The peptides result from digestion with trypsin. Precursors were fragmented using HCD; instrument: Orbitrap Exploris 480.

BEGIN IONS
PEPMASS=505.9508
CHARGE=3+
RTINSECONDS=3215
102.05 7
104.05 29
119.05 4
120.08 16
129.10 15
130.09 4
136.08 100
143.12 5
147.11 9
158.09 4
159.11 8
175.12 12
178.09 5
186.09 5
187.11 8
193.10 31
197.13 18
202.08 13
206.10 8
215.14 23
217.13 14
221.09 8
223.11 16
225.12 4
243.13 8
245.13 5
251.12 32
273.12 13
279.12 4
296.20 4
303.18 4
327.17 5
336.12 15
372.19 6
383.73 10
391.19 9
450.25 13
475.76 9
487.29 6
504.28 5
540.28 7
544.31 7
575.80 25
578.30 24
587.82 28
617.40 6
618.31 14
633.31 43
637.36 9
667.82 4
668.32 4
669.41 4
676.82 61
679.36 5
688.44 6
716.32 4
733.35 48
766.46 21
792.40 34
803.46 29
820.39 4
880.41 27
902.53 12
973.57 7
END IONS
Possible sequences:
#1 ELVSNAVDATQKLK - firm, 99%
Mods: none
Theoretical neutral mass: 1514.8304 Da
Error: +0.1 ppm
Matched intensity: 19%
Precursor neutral mass: 1514.831 Da
Stretches of unproven order: E1-L2, T10-L13
Annotated peaks: 102.05 [a1], 129.10 [y1-H2O], 130.09 [y1-NH3], 147.11 [y1], 215.14 [a2], 225.12 [b2-H2O], 243.13 [b2], 487.29 [y9(2+)], 544.31 [y10(2+)], 587.82 [y11(2+)], 617.40 [y5], 637.36 [y12(2+)], 688.44 [y6], 803.46 [y7], 902.53 [y8], 973.57 [y9]